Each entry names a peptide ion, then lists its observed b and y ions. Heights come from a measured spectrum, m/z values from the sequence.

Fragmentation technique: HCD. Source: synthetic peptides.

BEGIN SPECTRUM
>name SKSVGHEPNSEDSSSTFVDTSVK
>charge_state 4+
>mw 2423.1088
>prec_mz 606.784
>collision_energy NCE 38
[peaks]
m/z 147.113 I 0.327 (y1), m/z 216.134 I 0.342 (b2)
m/z 246.181 I 0.175 (y2), m/z 298.661 I 0.072 (b6++)
m/z 303.166 I 0.083 (b3), m/z 333.213 I 0.176 (y3)
m/z 363.182 I 0.077 (b7++), m/z 398.216 I 0.035 (y7++)
m/z 402.235 I 0.034 (b4), m/z 423.190 I 0.085 (b12+++)
m/z 434.261 I 0.554 (y4), m/z 468.730 I 0.078 (b9++)
m/z 510.222 I 0.289 (b15+++), m/z 512.246 I 0.180 (b10++)
m/z 549.288 I 0.980 (y5), m/z 576.768 I 0.175 (b11++)
m/z 596.315 I 0.173 (b6), m/z 634.281 I 0.389 (b12++)
m/z 648.356 I 1.000 (y6), m/z 677.797 I 0.125 (b13++)
m/z 721.313 I 0.171 (b14++), m/z 725.358 I 0.302 (b7)
m/z 795.425 I 0.563 (y7), m/z 896.472 I 0.217 (y8)
m/z 936.453 I 0.049 (b9), m/z 983.504 I 0.082 (y9)
m/z 1152.528 I 0.038 (b11)
END SPECTRUM

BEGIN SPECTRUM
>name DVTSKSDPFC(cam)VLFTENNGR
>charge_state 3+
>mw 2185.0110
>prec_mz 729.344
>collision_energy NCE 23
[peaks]
m/z 175.119 I 0.034 (y1), m/z 215.103 I 0.138 (b2)
m/z 232.140 I 0.027 (y2), m/z 316.150 I 0.034 (b3)
m/z 345.662 I 0.034 (y6++), m/z 346.183 I 0.029 (y3)
m/z 367.172 I 0.010 (b7++), m/z 415.698 I 0.015 (b8++)
m/z 419.196 I 0.170 (y7++), m/z 460.226 I 0.162 (y4)
m/z 475.738 I 0.158 (y8++), m/z 489.232 I 0.031 (b9++)
m/z 525.272 I 0.036 (y9++), m/z 531.277 I 0.046 (b5)
m/z 569.248 I 0.337 (b10++), m/z 589.269 I 0.310 (y5)
m/z 605.288 I 0.087 (y10++), m/z 618.309 I 0.009 (b6)
m/z 618.782 I 0.506 (b11++), m/z 675.324 I 0.339 (b12++)
m/z 690.317 I 0.729 (y6), m/z 727.348 I 0.015 (y12++)
m/z 733.336 I 0.072 (b7), m/z 748.858 I 0.100 (b13++)
m/z 799.382 I 0.097 (b14++), m/z 830.389 I 0.026 (b8)
m/z 837.385 I 1.000 (y7), m/z 920.925 I 0.009 (b16++)
m/z 935.941 I 0.034 (y16++), m/z 950.469 I 0.405 (y8)
m/z 977.457 I 0.134 (b9), m/z 977.946 I 0.034 (b17++)
m/z 986.465 I 0.157 (y17++), m/z 1049.537 I 0.125 (y9)
m/z 1137.488 I 0.131 (b10), m/z 1209.568 I 0.040 (y10)
m/z 1236.557 I 0.249 (b11), m/z 1349.641 I 0.073 (b12)
END SPECTRUM

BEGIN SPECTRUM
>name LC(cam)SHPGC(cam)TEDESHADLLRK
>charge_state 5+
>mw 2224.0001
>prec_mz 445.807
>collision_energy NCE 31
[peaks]
m/z 147.113 I 0.196 (y1), m/z 265.195 I 0.233 (y4++)
m/z 274.122 I 0.205 (b2), m/z 284.840 I 0.053 (y7+++)
m/z 303.214 I 0.207 (y2), m/z 313.851 I 0.151 (y8+++)
m/z 326.647 I 0.067 (b6++), m/z 358.227 I 0.052 (y6++)
m/z 395.207 I 0.051 (y10+++), m/z 416.298 I 0.371 (y3)
m/z 426.756 I 0.457 (y7++), m/z 470.272 I 0.510 (y8++)
m/z 498.213 I 0.075 (b4), m/z 529.382 I 0.537 (y4)
m/z 534.793 I 0.333 (y9++), m/z 576.605 I 0.082 (y15+++)
m/z 592.307 I 1.000 (y10++), m/z 644.409 I 0.494 (y5)
m/z 656.828 I 0.317 (y11++), m/z 707.352 I 0.273 (y12++)
m/z 715.446 I 0.972 (y6), m/z 812.318 I 0.063 (b7)
m/z 815.878 I 0.163 (y14++), m/z 852.505 I 0.167 (y7)
m/z 864.404 I 0.059 (y15++), m/z 939.537 I 0.178 (y8)
m/z 1068.580 I 0.047 (y9)
END SPECTRUM

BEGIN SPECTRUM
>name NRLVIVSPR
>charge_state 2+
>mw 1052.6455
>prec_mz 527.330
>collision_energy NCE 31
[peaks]
m/z 175.119 I 0.816 (y1), m/z 271.151 I 0.348 (b2)
m/z 272.172 I 0.107 (y2), m/z 359.204 I 0.305 (y3)
m/z 458.272 I 0.264 (y4), m/z 571.356 I 0.614 (y5)
m/z 596.388 I 0.123 (b5), m/z 670.425 I 0.605 (y6)
m/z 695.456 I 0.441 (b6), m/z 782.488 I 0.729 (b7)
m/z 783.509 I 1.000 (y7)
END SPECTRUM

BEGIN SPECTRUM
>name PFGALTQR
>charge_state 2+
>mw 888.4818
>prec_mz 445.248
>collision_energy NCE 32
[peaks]
m/z 175.119 I 0.294 (y1), m/z 245.128 I 0.078 (b2)
m/z 302.150 I 0.094 (b3), m/z 517.309 I 0.093 (y4)
m/z 588.346 I 0.100 (y5), m/z 645.368 I 1.000 (y6)
m/z 792.436 I 0.594 (y7)
END SPECTRUM

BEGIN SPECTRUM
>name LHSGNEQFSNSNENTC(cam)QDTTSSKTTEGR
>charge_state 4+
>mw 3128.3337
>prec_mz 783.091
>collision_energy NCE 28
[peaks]
m/z 175.119 I 0.029 (y1), m/z 232.140 I 0.233 (y2)
m/z 251.150 I 0.431 (b2), m/z 319.648 I 0.206 (b6++)
m/z 338.182 I 0.071 (b3), m/z 346.190 I 0.010 (y6++)
m/z 361.183 I 0.074 (y3), m/z 383.678 I 0.192 (b7++)
m/z 389.706 I 0.020 (y7++), m/z 395.204 I 0.019 (b4)
m/z 433.222 I 0.055 (y8++), m/z 457.212 I 0.104 (b8++)
m/z 462.231 I 0.131 (y4), m/z 490.888 I 0.036 (y13+++)
m/z 500.728 I 0.100 (b9++), m/z 509.247 I 0.166 (b5)
m/z 524.570 I 0.056 (y14+++), m/z 534.270 I 0.111 (y10++)
m/z 557.749 I 0.027 (b10++), m/z 562.585 I 0.023 (y15+++)
m/z 563.278 I 0.281 (y5), m/z 591.784 I 0.157 (y11++)
m/z 601.265 I 0.146 (b11++), m/z 605.599 I 0.013 (y16+++)
m/z 638.289 I 0.370 (b6), m/z 643.613 I 0.018 (y17+++)
m/z 655.813 I 0.216 (y12++), m/z 658.287 I 0.031 (b12++)
m/z 672.624 I 0.022 (y18+++), m/z 691.373 I 0.069 (y6)
m/z 710.638 I 0.030 (y19+++), m/z 722.808 I 0.096 (b13++)
m/z 735.828 I 0.599 (y13++), m/z 739.649 I 0.010 (y20+++)
m/z 766.348 I 1.000 (b7), m/z 778.405 I 0.117 (y7)
m/z 779.829 I 0.015 (b14++), m/z 786.352 I 0.561 (y14++)
m/z 788.672 I 0.017 (y21+++), m/z 831.358 I 0.011 (y22+++)
m/z 843.373 I 0.786 (y15++), m/z 865.437 I 0.137 (y8)
m/z 907.895 I 0.405 (y16++), m/z 913.416 I 0.400 (b8)
m/z 964.916 I 0.396 (y17++), m/z 1000.448 I 0.293 (b9)
m/z 1008.432 I 0.354 (y18++), m/z 1065.454 I 0.232 (y19++)
m/z 1067.533 I 0.167 (y10), m/z 1108.970 I 0.272 (y20++)
m/z 1114.491 I 0.107 (b10), m/z 1182.560 I 0.169 (y11)
m/z 1201.523 I 0.054 (b11), m/z 1310.618 I 0.059 (y12)
m/z 1315.566 I 0.035 (b12), m/z 1444.609 I 0.016 (b13)
m/z 1470.649 I 0.034 (y13), m/z 1571.697 I 0.019 (y14)
END SPECTRUM

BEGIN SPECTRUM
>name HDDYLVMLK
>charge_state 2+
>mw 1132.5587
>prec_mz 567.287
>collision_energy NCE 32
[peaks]
m/z 147.113 I 0.849 (y1), m/z 253.093 I 0.546 (b2)
m/z 260.197 I 0.625 (y2), m/z 322.637 I 0.040 (b5++)
m/z 368.120 I 0.214 (b3), m/z 372.172 I 0.088 (b6++)
m/z 391.237 I 0.454 (y3), m/z 437.692 I 0.016 (b7++)
m/z 490.306 I 0.133 (y4), m/z 531.183 I 0.309 (b4)
m/z 603.390 I 0.048 (y5), m/z 644.267 I 0.687 (b5)
m/z 743.336 I 1.000 (b6), m/z 766.453 I 0.075 (y6)
m/z 874.376 I 0.474 (b7), m/z 881.480 I 0.162 (y7)
m/z 987.460 I 0.074 (b8), m/z 996.507 I 0.283 (y8)
END SPECTRUM

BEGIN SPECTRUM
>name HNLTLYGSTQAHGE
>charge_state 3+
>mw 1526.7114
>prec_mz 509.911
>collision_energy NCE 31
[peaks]
m/z 148.060 I 0.132 (y1), m/z 205.082 I 0.040 (y2)
m/z 207.093 I 0.022 (y4++), m/z 233.624 I 0.020 (b4++)
m/z 252.109 I 0.249 (b2), m/z 271.122 I 0.019 (y5++)
m/z 321.646 I 0.075 (y6++), m/z 342.141 I 0.466 (y3)
m/z 365.193 I 0.162 (b3), m/z 371.698 I 0.042 (b6++)
m/z 400.208 I 0.044 (b7++), m/z 413.178 I 0.261 (y4)
m/z 443.725 I 0.009 (b8++), m/z 466.241 I 0.409 (b4)
m/z 475.204 I 0.054 (y9++), m/z 494.248 I 0.015 (b9++)
m/z 541.237 I 0.194 (y5), m/z 579.325 I 1.000 (b5)
m/z 582.270 I 0.121 (y11++), m/z 593.796 I 0.014 (b11++)
m/z 642.284 I 0.236 (y6), m/z 729.316 I 0.192 (y7)
m/z 742.388 I 0.092 (b6), m/z 786.338 I 0.584 (y8)
m/z 799.410 I 0.100 (b7), m/z 886.442 I 0.019 (b8)
m/z 949.401 I 0.106 (y9)
END SPECTRUM

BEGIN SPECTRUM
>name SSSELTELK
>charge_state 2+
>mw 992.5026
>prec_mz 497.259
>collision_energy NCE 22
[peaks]
m/z 147.113 I 0.125 (y1), m/z 175.071 I 0.723 (b2)
m/z 260.197 I 0.133 (y2), m/z 262.103 I 0.030 (b3)
m/z 389.239 I 0.077 (y3), m/z 391.146 I 0.111 (b4)
m/z 410.227 I 0.268 (y7++), m/z 453.743 I 0.128 (y8++)
m/z 490.287 I 0.372 (y4), m/z 504.230 I 0.080 (b5)
m/z 603.371 I 0.370 (y5), m/z 605.278 I 0.018 (b6)
m/z 732.414 I 0.251 (y6), m/z 734.320 I 0.016 (b7)
m/z 819.446 I 1.000 (y7), m/z 847.404 I 0.023 (b8)
m/z 906.478 I 0.083 (y8)
END SPECTRUM

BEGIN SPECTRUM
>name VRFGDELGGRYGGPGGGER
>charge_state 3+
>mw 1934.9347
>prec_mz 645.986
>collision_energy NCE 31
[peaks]
m/z 175.119 I 0.391 (y1), m/z 256.177 I 0.112 (b2)
m/z 286.643 I 0.084 (y6++), m/z 315.154 I 0.042 (y7++)
m/z 409.214 I 0.016 (b7++), m/z 418.204 I 0.027 (y4)
m/z 425.196 I 0.023 (y9++), m/z 475.226 I 0.042 (y5)
m/z 503.247 I 0.017 (y10++), m/z 531.757 I 0.033 (y11++)
m/z 544.286 I 0.281 (b10++), m/z 560.268 I 0.121 (y12++)
m/z 572.279 I 0.111 (y6), m/z 575.294 I 0.516 (b5)
m/z 616.810 I 0.552 (y13++), m/z 625.817 I 0.019 (b11++)
m/z 629.300 I 0.114 (y7), m/z 654.328 I 0.046 (b12++)
m/z 681.331 I 1.000 (y14++), m/z 682.839 I 0.123 (b13++)
m/z 686.322 I 0.242 (y8), m/z 704.336 I 0.296 (b6)
m/z 731.365 I 0.018 (b14++), m/z 738.845 I 0.053 (y15++)
m/z 759.876 I 0.094 (b15++), m/z 767.356 I 0.201 (y16++)
m/z 788.387 I 0.099 (b16++), m/z 816.898 I 0.159 (b17++)
m/z 817.420 I 0.184 (b7), m/z 840.890 I 0.821 (y17++)
m/z 849.385 I 0.187 (y9), m/z 874.442 I 0.070 (b8)
m/z 881.419 I 0.400 (b18++), m/z 931.463 I 0.037 (b9)
END SPECTRUM